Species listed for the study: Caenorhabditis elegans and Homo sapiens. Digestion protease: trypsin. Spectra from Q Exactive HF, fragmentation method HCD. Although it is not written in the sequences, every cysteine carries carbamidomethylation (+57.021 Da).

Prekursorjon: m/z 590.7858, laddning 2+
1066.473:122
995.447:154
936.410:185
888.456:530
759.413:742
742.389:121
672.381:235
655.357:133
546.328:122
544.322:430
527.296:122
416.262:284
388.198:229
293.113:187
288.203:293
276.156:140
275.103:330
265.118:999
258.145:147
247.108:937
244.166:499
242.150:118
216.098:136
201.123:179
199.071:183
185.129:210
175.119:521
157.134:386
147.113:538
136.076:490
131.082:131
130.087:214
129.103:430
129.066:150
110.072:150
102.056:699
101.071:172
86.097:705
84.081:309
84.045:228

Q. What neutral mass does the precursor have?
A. From (m/z − 1.00728) × 2 we get 1179.557 Da.

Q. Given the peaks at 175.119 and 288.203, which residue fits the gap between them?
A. The gap equals 113.084 and corresponds to leucine or isoleucine (L/I), which has a residue mass of 113.084.

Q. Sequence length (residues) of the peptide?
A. Peptide length = 9 residues.

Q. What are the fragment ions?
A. y1 at 175.12, y2 at 288.20, y3 at 416.26, y4 at 544.32, y5 at 672.38, y6 at 759.41, y7 at 888.46, b2 at 293.11, y4-NH3 at 527.30, y5-NH3 at 655.36, y6-NH3 at 742.39, b2-H2O at 275.10, a1 at 102.06, a2 at 265.12, int. SQ at 216.10, int. QL at 242.15, imm. E-H2O at 84.05, imm. L/I at 86.10, imm. Q at 101.07, imm. Y at 136.08

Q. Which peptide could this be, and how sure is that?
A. EYESQQQLR
Probability: 99%
Close rivals: n/a